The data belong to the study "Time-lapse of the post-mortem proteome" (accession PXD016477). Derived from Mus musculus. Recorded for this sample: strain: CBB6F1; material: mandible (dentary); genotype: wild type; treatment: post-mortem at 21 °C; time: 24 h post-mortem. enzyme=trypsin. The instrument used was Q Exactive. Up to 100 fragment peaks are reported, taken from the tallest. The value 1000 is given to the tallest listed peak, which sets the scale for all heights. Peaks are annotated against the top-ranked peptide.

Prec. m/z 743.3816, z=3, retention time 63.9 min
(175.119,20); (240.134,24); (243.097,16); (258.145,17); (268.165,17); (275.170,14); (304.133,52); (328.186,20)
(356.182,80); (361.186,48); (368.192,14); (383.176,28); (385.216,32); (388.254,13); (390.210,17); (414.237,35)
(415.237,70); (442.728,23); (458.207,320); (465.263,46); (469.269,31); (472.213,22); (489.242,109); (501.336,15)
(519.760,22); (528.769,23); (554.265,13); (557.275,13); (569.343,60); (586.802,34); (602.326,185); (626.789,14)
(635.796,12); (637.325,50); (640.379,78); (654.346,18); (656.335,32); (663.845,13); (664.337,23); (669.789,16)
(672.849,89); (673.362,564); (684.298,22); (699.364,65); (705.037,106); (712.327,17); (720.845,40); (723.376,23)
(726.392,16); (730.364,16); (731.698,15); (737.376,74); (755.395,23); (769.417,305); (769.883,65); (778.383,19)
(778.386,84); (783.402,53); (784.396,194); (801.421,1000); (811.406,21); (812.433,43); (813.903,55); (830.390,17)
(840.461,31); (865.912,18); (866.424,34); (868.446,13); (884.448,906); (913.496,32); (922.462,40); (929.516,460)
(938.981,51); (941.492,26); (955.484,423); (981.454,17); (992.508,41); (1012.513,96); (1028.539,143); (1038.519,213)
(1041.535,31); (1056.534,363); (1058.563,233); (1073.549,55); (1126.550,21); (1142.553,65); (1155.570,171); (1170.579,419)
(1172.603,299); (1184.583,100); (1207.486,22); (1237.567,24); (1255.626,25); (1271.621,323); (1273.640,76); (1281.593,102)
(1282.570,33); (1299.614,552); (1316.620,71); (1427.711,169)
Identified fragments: y1 175.119, internal-EK-H2O 240.134, internal-EK 258.145, y6-H2O^2 328.186, y3 361.186, b3-NH3 368.192, b3 385.216, b8^2 442.728, y8^2 465.263, y4-NH3 472.213, y4 489.242, b10-H2O^2 519.760, b10^2 528.769, b5 569.343, y10^2 586.802, y5 602.326, y11^2 637.325, b6 640.379, y6-NH3 656.335, y12-H2O^2 663.845, y12-NH3^2 664.337, y12^2 672.849, y6 673.362, y19^3 705.037, y13^2 730.364, precursor-H2O^3 737.376, b7 769.417, b14-NH3^2 769.883, b14^2 778.386, y7-H2O 783.402, y7-NH3 784.396, y7 801.421, b15^2 813.903, y15^2 830.390, y16^2 865.912, b8-H2O 866.424, b8 884.448, y17^2 922.462, y8 929.516, b9 955.484, a10 1028.539, b10-H2O 1038.519, y9-NH3 1041.535, b10 1056.534, y9 1058.563, y10-NH3 1155.570, b11 1170.579, y10 1172.603, y11-H2O 1255.626, a12 1271.621, y11 1273.640, b12-H2O 1281.593, b12-NH3 1282.570, b12 1299.614, b13 1427.711
Putative peptide: DLRLAAEDATNEKQALQGER
Probability: 0.99
Modified residues: none
Elemental formula: C91H154N30O35
Mass error: +1.7 ppm
Matched intensity: 83%
Backbone bonds with an ion: 17 of 19
Source protein: Neurofilament light polypeptide (Nefl, P08551)
Residues: 145-164
Precursor neutral mass: 2227.123 Da
Order not shown by the fragments: L2-R3, G18-E19